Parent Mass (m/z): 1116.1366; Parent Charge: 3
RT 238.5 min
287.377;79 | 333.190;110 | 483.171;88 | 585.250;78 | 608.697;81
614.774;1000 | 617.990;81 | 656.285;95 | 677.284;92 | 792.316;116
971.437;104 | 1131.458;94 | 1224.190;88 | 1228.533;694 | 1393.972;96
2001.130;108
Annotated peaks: 614.77 = y11++; 1228.53 = y11+; 792.32 = y7+; 333.19 = y3+; 971.44 = b10+; 1131.46 = y21-NH3++; 677.28 = y6+; 585.25 = internal PAESAE
Call: LGLGVDDDDAPAESAEASEEM(+15.99)PPLEDNDDASR (tentative, 60%)
Measured neutral mass: 3345.388 Da

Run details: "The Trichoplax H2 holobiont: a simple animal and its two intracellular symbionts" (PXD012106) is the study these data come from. Species of origin: Trichoplax sp. H2. Protease for the digest: trypsin. Spectra from Q Exactive, fragmentation method HCD.